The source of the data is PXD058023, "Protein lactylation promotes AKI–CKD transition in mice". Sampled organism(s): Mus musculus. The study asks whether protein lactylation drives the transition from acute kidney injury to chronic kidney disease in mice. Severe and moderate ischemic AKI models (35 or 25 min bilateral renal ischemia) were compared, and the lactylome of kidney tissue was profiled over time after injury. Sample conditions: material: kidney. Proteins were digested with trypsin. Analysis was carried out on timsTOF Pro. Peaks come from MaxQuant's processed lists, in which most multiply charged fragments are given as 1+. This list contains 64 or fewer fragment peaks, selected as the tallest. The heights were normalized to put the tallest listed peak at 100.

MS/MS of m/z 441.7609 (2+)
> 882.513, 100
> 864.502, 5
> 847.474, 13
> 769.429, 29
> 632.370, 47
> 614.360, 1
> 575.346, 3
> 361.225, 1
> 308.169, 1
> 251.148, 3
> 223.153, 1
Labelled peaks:
223.153 a2
251.148 b2
308.169 b3
575.346 y4
614.360 y5-H2O
632.370 y5
769.429 y6
882.513 parent
Peptide call: LHGK(hib)SVR 0.90
PTMs: hydroxyisobutyrylation on K4
Chemical formula: C38H67N13O11
Mass error: -1.2 ppm
Explained intensity: 90%
Organism: Mus musculus